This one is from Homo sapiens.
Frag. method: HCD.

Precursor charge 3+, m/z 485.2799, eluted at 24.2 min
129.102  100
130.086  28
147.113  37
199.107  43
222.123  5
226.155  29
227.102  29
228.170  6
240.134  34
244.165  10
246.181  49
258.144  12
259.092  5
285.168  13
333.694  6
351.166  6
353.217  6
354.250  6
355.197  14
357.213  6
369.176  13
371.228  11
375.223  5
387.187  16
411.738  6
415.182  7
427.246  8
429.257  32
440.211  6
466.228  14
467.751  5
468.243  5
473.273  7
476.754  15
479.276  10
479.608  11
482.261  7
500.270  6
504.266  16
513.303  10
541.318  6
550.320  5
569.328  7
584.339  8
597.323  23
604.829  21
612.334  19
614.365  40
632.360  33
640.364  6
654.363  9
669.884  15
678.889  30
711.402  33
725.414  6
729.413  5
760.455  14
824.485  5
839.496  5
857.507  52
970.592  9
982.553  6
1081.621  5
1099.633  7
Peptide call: PEKEIPKKEEVK
P(correct): 99%
Theoretical neutral mass: 1452.8188 Da
Error: -0.6 ppm
Precursor neutral mass: 1452.818 Da
Fragment ions:
y1-H2O 129.10
y1-NH3 130.09
y1 147.11
a2 199.11
internal PK 226.16
b2 227.10
y2-H2O 228.17
internal EK-H2O 240.13
y2 246.18
internal EK 258.14
internal EE 259.09
internal KEI-H2O 353.22
internal PKK 354.25
b3 355.20
y3-H2O 357.21
internal EKE-H2O 369.18
internal KEI 371.23
y3 375.22
internal EKE 387.19
b7^2 411.74
y7^2 429.26
b4-H2O 466.23
p-H2O^3 479.28
p-NH3^3 479.61
internal EKEI 500.27
y4 504.27
y9-H2O^2 541.32
y9^2 550.32
a5 569.33
b5 597.32
b10^2 604.83
internal PKKEE 612.33
y10^2 614.37
y5 632.36
b11^2 654.36
y11-H2O^2 669.88
y11^2 678.89
internal PKKEEV 711.40
y6 760.46
y7-H2O 839.50
y7 857.51
y8 970.59
y9-H2O 1081.62
y9 1099.63